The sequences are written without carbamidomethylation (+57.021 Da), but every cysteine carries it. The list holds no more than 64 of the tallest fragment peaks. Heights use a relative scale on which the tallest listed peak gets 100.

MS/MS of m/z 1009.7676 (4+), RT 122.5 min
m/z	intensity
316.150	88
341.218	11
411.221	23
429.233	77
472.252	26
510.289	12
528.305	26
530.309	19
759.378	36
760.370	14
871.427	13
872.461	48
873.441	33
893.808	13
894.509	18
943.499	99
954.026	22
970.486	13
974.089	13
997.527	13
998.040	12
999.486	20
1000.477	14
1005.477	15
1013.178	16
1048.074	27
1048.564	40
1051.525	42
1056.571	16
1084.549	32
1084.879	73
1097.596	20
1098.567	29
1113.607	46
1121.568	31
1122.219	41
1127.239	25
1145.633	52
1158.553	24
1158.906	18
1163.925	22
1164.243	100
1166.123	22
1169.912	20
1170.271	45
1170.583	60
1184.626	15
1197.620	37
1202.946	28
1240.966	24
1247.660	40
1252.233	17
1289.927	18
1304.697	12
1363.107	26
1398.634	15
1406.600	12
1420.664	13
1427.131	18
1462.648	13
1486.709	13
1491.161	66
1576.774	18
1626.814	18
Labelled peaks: y9 1048.564, y10 1145.633, y18^2 954.026, y19^2 997.527, y20^2 1048.074, y21^2 1097.596, y22^2 1166.123, y23^2 1247.660, y28^3 1013.178, y29^2 1576.774, y29^3 1051.525, y30^3 1084.549, y31^3 1127.239, y32^3 1169.912, y33^3 1202.946, b3 316.150, b4 429.233, b5 528.305, b4-H2O 411.221, b5-H2O 510.289, internal LVQ 341.218, y30^3 M+1 1084.879
Shortlist: {"SVELVQQVDEDDAIYHVTSPALGGHTKPQDFVILASR with an M+1 precursor": "85%", "anything else": "15%"}
Formula: C178H280N48O59 | Cleavages seen: 15 of 36

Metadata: Biological source: Homo sapiens. Conditions of this sample: material: colon mucosal biopsy (sigmoid colon); clinical group: healthy; treatment: snap frozen; time: 0 min before stabilization; method: label-free nanoLC-MS/MS, Q Exactive Plus, positive HCD. Protein digestion was performed with trypsin. Fragmentation mode: HCD.